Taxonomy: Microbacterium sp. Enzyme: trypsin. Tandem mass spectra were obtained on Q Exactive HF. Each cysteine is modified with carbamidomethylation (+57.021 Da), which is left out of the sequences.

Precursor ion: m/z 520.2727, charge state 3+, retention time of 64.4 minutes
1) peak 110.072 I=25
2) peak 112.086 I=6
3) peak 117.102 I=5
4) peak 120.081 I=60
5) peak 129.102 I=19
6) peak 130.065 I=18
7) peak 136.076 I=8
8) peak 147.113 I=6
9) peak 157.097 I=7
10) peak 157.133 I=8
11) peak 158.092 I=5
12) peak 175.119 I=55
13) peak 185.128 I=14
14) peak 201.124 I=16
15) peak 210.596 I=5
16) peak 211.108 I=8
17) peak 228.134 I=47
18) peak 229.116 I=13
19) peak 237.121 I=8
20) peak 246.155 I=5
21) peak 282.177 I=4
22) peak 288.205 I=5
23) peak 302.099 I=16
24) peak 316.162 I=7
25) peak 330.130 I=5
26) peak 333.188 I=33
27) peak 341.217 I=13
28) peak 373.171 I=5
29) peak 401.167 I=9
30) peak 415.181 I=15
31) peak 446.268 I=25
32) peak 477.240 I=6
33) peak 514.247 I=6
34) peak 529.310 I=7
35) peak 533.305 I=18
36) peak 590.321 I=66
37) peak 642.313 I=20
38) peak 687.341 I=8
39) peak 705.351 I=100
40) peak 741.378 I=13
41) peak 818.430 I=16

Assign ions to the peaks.
175.119 y1, 246.155 y2, 333.188 y3, 446.268 y4, 533.305 y5, 590.321 y6, 705.351 y7, 818.430 y8, 228.134 b2, 341.217 b3, 642.313 b6, 741.378 b7, 158.092 y1-NH3, 316.162 y3-NH3, 687.341 y7-H2O, 211.108 b2-NH3, 157.133 IA-CO internal, 185.128 IA internal, 201.124 SI internal, 302.099 ADD internal, 330.130 DDV internal, 373.171 IDGS internal, 401.167 ADDV internal, 415.181 IADD internal, 112.086 immonium R-NH3

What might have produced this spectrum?
VQIADDVIDGSISAR (firm)